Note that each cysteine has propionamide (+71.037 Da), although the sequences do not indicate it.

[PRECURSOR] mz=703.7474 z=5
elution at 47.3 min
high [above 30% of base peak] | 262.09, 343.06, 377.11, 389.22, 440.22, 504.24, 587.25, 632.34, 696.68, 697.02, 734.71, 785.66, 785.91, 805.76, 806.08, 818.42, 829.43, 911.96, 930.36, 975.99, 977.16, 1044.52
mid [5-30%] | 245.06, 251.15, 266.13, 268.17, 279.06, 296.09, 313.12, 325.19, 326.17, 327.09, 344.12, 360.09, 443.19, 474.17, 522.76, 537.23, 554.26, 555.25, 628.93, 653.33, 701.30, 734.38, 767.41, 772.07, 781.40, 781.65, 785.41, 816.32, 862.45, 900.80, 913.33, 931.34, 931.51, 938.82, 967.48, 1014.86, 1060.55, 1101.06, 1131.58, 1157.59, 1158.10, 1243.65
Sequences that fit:
1. NM(ox)DPLNDNVATLLHQSSDRFVAELWKDVDR, probability 99%
Theoretical neutral mass: 3513.6947 Da
Error: +1.7 ppm
Explained intensity: 74%
Bonds covered: 22 of 29
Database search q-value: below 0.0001
From protein: Myosin-10 (MYH10, P35580)
Location: 595-624
Protein's organism: Homo sapiens
Measured neutral mass: 3513.701 Da
Stretches of unproven order: N1-M2, S16-D18, R19-V21, V28-R30
Interpreted peaks: y3+ at 389.22; y4+ at 504.24; y5+ at 632.34; y6+ at 818.42; y7+ at 931.51; y8+ at 1060.55; y9+ at 1131.58; y12++ at 767.41; y15++ at 911.96; y16++ at 975.99; y17++ at 1044.52; y17+++ at 696.68; y18++ at 1101.06; y18+++ at 734.38; y19+++ at 772.07; y20+++ at 805.76; y21++ at 1243.65; y21+++ at 829.43; y22+++ at 862.45; y24+++ at 938.82; b2+ at 262.09; b3+ at 377.11; b4+ at 474.17; b5+ at 587.25; b6+ at 701.30; b7+ at 816.32; b8+ at 930.36; y16-NH3++ at 967.48; b2-NH3+ at 245.06; b3-CH4SO+ at 313.12; b3-NH3+ at 360.09; internal-LH at 251.15; internal-HQ at 266.13; internal-PLN at 325.19; internal-DPL at 326.17; internal-NDN at 344.12; internal-DPLN at 440.22; internal-NDNV at 443.19; internal-PLNDN at 554.26; internal-PLNDNV at 653.33; y17+++ 13C at 697.02; y18+++ 13C at 734.71

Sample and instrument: Sample species: Homo sapiens. Recorded for this sample: material: primary hepatic stellate cells; treatment: vehicle (PBS); time: 2 h; extract: anti-His tag co-immunoprecipitation. Cleaved with trypsin. The fragmentation method was HCD, and the measurements were made on Orbitrap Fusion.